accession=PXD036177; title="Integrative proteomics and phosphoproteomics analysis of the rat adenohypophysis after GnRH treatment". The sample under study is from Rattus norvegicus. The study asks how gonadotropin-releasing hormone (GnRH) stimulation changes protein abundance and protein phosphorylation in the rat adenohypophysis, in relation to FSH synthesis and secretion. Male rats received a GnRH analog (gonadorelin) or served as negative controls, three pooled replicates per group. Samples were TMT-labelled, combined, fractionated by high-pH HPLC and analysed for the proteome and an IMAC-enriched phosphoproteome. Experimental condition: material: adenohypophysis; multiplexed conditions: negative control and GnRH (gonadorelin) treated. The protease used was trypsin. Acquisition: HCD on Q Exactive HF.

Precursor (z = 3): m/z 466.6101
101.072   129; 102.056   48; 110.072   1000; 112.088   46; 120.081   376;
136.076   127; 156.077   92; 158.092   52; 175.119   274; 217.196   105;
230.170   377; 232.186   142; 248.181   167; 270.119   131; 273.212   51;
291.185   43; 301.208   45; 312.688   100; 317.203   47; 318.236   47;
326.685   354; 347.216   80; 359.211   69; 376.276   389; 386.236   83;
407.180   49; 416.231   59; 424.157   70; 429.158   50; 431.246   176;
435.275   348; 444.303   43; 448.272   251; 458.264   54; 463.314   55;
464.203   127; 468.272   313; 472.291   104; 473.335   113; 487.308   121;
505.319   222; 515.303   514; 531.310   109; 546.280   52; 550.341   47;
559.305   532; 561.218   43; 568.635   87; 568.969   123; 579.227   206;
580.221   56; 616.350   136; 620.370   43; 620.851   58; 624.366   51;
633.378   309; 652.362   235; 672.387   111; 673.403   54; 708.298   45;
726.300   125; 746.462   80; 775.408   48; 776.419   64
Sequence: [TMT6plex]-EGVHIQEK[TMT6plex]
Chance of being right: 0.99
Calculated mass: 1396.8080 Da; Mass error: +0.3 ppm; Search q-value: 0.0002
Peaks accounted for: immonium H = 110.072, b3 = 515.303, y1 = 376.276, tag ion = 230.170, b4^2 = 326.685, y3 = 633.378, b4 = 652.362, y2 = 505.319, y3-NH3 = 616.350, immonium Q = 101.072, a3 = 487.308, y4 = 746.462, b1 = 359.211, b2 = 416.231, a4 = 624.366, immonium E = 102.056